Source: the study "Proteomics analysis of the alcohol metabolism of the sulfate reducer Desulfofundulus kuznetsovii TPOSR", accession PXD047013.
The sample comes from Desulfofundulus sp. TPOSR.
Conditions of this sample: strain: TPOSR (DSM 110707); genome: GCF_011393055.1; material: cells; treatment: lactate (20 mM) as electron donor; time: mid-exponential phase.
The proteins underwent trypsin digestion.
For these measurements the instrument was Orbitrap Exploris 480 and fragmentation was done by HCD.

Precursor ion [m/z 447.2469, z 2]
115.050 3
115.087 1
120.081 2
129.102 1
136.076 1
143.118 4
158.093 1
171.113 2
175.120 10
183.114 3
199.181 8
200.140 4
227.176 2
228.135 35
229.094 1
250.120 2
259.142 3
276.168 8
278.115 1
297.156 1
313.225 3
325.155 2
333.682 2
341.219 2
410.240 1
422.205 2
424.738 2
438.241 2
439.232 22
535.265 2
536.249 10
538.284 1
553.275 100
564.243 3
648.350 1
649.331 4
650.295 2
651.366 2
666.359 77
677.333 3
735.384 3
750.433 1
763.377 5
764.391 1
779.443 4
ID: GGLLNYTR
Match probability: 0.99
Also possible: none in contention
Modifications: none; Calculated monoisotopic mass: 892.4767 Da; Cleavages seen: 6 of 7; Cleavage: one end was not made by the enzyme; Order not shown by the fragments: none
Marked peaks: 553.28 y4; 666.36 y5; 228.14 b3; 439.23 y3; 536.25 y4-NH3; 175.12 y1; 199.18 internal LL-CO; 276.17 y2; 649.33 y5-NH3; 779.44 y6; 200.14 a3; 143.12 internal GL-CO; 259.14 y2-NH3; 313.23 a4; 115.05 b2; 422.21 y3-NH3; 438.24 parent-H2O++; 333.68 y5++; 535.27 y4-H2O; 227.18 internal LL; 341.22 b4; 250.12 internal NY-CO; 171.11 internal GL; 136.08 Imm-Y; 278.12 internal NY; 648.35 y5-H2O; 158.09 y1-NH3